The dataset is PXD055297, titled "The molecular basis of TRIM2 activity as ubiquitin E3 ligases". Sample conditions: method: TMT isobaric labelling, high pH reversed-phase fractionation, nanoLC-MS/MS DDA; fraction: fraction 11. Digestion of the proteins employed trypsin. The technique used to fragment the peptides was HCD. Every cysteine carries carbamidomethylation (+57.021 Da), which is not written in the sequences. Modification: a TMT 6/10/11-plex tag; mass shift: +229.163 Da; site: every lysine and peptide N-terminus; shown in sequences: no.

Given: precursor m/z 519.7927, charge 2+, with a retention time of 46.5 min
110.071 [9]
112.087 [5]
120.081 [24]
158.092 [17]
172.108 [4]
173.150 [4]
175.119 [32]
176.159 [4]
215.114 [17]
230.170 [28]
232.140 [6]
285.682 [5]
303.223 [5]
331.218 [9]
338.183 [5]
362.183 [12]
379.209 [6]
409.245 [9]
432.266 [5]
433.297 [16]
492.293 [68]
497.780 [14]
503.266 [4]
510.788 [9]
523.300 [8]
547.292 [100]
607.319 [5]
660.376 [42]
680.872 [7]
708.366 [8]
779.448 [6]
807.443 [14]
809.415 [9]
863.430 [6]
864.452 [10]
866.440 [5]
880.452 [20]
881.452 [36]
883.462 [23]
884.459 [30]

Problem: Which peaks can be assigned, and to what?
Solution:
- 112.087: immonium R-NH3
- 120.081: immonium F
- 158.092: y1-NH3
- 175.119: y1
- 215.114: y2-NH3
- 230.170: cleaved tag
- 232.140: y2
- 303.223: a1
- 331.218: b1
- 362.183: y3-NH3
- 379.209: y3
- 432.266: b2
- 492.293: y4
- 510.788: p-H2O++
- 547.292: b3
- 607.319: y5
- 660.376: b4
- 708.366: y6
- 779.448: a5
- 807.443: b5

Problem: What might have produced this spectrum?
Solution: TTDLFGR (99%)

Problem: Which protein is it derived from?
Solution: Heterogeneous nuclear ribonucleoprotein F (HNRNPF, P52597, Homo sapiens), residues 256 to 262; the same sequence is also encoded elsewhere (other genes: 1).